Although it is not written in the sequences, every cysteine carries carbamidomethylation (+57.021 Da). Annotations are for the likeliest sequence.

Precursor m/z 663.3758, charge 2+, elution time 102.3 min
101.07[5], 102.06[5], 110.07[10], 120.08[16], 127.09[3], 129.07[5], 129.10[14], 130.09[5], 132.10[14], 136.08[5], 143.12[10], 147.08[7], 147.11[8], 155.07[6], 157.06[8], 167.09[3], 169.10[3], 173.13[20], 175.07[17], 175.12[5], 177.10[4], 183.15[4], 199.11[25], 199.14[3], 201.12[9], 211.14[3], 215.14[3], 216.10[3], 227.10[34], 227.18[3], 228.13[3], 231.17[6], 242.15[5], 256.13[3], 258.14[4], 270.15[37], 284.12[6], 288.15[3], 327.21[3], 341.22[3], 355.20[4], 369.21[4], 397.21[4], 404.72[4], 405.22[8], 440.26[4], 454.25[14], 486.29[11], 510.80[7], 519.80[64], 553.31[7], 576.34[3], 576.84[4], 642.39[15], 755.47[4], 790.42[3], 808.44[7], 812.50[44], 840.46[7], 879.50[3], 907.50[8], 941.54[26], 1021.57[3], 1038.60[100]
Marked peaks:
132.10 → y1
231.17 → y2
486.29 → y5
642.39 → y6
755.47 → y7
812.50 → y8
941.54 → y9
1038.60 → y10
519.80 → y10 2+
576.34 → y11 2+
175.07 → b2
288.15 → b3
840.46 → b8
1021.57 → y10-NH3
510.80 → y10-H2O 2+
157.06 → b2-H2O
270.15 → b3-H2O
147.08 → a2
173.13 → internal SL-CO
183.15 → internal LP-CO
199.11 → internal PE-CO
201.12 → internal SL
211.14 → internal LP
227.10 → internal PE
256.13 → internal PGT
258.14 → internal GTV
284.12 → internal PEG
355.20 → internal PGTV
397.21 → internal LPEG
553.31 → internal PEGIR
102.06 → imm(E)
576.84 → y11 2+ M+1
Hits:
#1 SSLPEGIRPGTVL	0.99
Mass error: +1.5 ppm | Bond coverage: 9 of 12 | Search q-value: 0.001 | Precursor neutral mass: 1324.737 Da | Termini: one end was not made by the enzyme

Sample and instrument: Species of origin: Homo sapiens. The sample: material: skin stratum corneum (tape strip); clinical group: actinic keratosis lesion. The peptides come from proteins digested with trypsin. Which instrument and fragmentation? Q Exactive and HCD.